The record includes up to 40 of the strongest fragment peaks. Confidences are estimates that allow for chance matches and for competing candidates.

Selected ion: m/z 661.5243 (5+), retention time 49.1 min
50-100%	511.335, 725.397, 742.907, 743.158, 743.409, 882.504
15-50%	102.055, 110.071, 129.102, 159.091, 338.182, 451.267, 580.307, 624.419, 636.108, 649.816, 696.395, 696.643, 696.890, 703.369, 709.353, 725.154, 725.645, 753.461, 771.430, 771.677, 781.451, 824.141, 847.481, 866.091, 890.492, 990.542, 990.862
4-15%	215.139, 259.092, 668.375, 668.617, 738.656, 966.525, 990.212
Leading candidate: GALKADFWDVNKMAEHIVHLCTDEELYR
Match probability: 0.60
Precursor neutral mass: 3302.585 Da
Labelled peaks: {"immonium E": 102.055, "immonium H": 110.071, "immonium W": 159.091, "y2": 338.182, "y3": 451.267, "y4": 580.307, "b7": 703.369, "y5": 709.353}

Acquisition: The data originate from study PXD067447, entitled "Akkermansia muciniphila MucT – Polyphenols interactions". Source organism: Akkermansia muciniphila ATCC BAA-835. Experimental condition: strain: MucT (ATCC BAA-835); material: cells; medium: basal medium; treatment: vehicle control; time: 21 h. Digest: trypsin. Note that the data were acquired on Orbitrap Exploris 480 with HCD fragmentation.